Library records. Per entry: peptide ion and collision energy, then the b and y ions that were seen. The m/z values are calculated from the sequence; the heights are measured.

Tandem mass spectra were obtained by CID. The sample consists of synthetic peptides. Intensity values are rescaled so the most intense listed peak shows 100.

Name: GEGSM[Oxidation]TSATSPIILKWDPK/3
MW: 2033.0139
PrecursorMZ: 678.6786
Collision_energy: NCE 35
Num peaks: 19
244.093 23 b3
545.272 2 y4
555.340 2 y9²⁺
579.208 2 b6
598.856 2 y10²⁺
649.379 8 y11²⁺
684.898 2 y12²⁺
728.414 13 y13²⁺
737.277 3 b8
778.938 19 y14²⁺
786.451 1 y6
838.325 2 b9
852.455 9 y15²⁺
895.971 100 y16²⁺
899.535 1 y7
924.482 11 y17²⁺
925.357 16 b10
1248.578 1 b13
1361.662 1 b14

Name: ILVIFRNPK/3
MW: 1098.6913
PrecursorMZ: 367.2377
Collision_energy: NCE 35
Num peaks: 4
227.175 10 b2
387.735 3 y6²⁺
437.269 100 y7²⁺
493.811 41 y8²⁺

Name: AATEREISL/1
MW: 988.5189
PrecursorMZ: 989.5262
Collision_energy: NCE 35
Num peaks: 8
529.273 50 b5
617.362 100 y5
658.315 44 b6
746.404 17 y6
771.400 31 b7
847.452 11 y7
858.432 44 b8
918.489 6 y8

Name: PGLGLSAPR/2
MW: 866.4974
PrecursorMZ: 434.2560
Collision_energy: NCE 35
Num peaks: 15
155.081 35 b2
175.119 7 y1
268.166 29 b3
272.172 19 y2
325.187 20 b4
343.209 24 y3
357.219 4 y7²⁺
430.241 7 y4
438.271 21 b5
525.303 8 b6
543.325 32 y5
596.340 3 b7
600.346 100 y6
713.430 36 y7
770.452 35 y8

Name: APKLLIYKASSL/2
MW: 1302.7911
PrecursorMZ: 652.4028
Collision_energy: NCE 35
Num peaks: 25
219.134 3 y2
297.192 9 b3
306.166 2 y3
377.203 2 y4
391.226 1 y7²⁺
410.276 26 b4
464.305 3 b8²⁺
499.823 5 b9²⁺
504.310 1 y9²⁺
505.298 21 y5
523.360 36 b5
543.340 8 b10²⁺
568.358 100 y10²⁺
586.856 25 b11²⁺
616.884 14 y11²⁺
636.444 38 b6
668.361 38 y6
781.445 53 y7
799.508 20 b7
894.529 58 y8
927.603 9 b8
998.640 7 b9
1007.614 29 y9
1085.672 6 b10
1135.708 6 y10

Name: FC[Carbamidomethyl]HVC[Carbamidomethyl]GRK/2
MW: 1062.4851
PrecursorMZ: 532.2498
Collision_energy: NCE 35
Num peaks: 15
260.637 4 y4²⁺
303.214 1 y2
308.106 18 b2
360.235 11 y3
378.700 100 y6²⁺
445.165 35 b3
458.716 54 y7²⁺
520.266 50 y4
544.234 14 b4
619.334 45 y5
704.264 9 b5
756.393 81 y6
761.286 2 b6
916.424 2 y7
917.387 6 b7